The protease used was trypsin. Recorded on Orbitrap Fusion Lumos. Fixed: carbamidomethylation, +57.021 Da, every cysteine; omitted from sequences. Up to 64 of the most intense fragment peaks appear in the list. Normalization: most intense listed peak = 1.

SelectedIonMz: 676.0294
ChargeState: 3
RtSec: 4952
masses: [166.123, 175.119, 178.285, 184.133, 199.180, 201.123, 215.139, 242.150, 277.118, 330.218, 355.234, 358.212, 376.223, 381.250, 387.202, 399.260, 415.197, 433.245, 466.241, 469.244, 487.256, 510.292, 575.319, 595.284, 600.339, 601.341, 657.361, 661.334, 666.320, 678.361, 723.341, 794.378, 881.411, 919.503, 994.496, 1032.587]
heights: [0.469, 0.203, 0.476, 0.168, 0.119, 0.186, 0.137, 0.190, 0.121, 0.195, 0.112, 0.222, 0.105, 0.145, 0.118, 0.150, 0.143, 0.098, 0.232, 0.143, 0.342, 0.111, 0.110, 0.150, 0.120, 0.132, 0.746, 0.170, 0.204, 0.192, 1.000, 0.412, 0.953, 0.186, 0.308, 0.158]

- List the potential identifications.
  FGNFLVLQLLSAGAEYQR, probability 99%

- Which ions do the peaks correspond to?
  y1 = 175.119; internal-LS = 201.123; internal-LQ = 242.150; internal-LQL = 355.234; y3 = 466.241; y4 = 595.284; b6-17 = 661.334; y5 = 666.320; b6 = 678.361; y6 = 723.341; y7 = 794.378; y8 = 881.411; b8 = 919.503; y9 = 994.496; b9 = 1032.587

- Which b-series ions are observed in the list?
  b6, b8 and b9.

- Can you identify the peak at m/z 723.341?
  The identity of the m/z 723.341 peak is y6: the last 6 residues (GAEYQR), charge 1+.

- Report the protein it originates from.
  Ribosomal RNA large subunit methyltransferase I (rlmI, Q8XD85), residues 120 to 137.

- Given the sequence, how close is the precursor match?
  Calculated m/z: 676.0301; error: -1.0 ppm.